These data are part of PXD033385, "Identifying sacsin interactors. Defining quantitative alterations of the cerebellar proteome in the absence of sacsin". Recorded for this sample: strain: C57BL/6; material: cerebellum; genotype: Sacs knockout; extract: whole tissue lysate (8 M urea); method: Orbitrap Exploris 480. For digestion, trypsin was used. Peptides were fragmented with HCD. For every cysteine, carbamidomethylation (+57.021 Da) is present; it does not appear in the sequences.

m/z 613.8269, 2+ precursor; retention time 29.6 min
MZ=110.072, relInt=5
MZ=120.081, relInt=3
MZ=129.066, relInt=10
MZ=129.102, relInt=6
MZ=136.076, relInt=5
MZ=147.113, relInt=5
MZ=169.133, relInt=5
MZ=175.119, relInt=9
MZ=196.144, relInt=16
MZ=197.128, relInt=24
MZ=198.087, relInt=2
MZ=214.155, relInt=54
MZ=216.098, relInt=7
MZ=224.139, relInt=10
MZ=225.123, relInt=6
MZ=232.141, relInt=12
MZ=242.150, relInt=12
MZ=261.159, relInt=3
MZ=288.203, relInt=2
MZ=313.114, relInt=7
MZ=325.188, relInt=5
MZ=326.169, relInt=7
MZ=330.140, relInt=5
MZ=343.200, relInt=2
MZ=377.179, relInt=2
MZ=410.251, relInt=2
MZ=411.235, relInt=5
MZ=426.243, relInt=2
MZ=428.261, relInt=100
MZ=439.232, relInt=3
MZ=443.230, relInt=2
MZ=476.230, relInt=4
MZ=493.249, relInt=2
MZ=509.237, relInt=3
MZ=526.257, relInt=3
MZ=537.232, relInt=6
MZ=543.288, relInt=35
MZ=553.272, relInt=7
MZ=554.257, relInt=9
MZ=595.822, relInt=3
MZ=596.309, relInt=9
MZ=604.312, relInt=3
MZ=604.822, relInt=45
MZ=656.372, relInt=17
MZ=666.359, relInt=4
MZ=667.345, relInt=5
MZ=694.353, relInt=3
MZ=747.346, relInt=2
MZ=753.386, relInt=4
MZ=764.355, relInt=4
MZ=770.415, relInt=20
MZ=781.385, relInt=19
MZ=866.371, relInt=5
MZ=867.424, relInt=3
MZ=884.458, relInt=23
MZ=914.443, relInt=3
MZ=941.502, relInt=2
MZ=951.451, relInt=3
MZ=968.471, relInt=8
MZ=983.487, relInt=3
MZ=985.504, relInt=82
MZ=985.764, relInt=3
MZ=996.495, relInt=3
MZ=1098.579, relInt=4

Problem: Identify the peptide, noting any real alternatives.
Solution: QITNNIDPVGR
Certainty: 99%
Runners-up: none

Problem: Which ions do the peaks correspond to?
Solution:
428.261: y4
985.504: y9
214.155: a2
604.822: precursor-H2O^2+
543.288: y5
197.128: internal PV
884.458: y8
770.415: y7
781.385: b7-H2O
656.372: y6
242.150: b2
232.141: y2
224.139: b2-H2O
554.257: b5-NH3
175.119: y1
968.471: y9-NH3
553.272: b5-H2O
326.169: b3-NH3
216.098: internal TN
225.123: b2-NH3
411.235: y4-NH3
169.133: internal PV-CO
667.345: b6-NH3
330.140: internal TNN
325.188: b3-H2O
666.359: b6-H2O
753.386: y7-NH3
1098.579: y10
526.257: y5-NH3
867.424: y8-NH3
439.232: b4-H2O
343.200: b3
198.087: internal TN-H2O
410.251: y4-H2O

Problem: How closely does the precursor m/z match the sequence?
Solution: Compared with the calculated m/z (613.8280), the error amounts to -1.8 ppm.

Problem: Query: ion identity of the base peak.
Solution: For m/z 428.261, the assignment is y4: the last 4 residues (PVGR), charge 1+.

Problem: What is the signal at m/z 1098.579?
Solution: Identity of m/z 1098.579: y10 - the last 10 residues (ITNNIDPVGR), charge 1+.

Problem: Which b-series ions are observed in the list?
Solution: b2 and b3.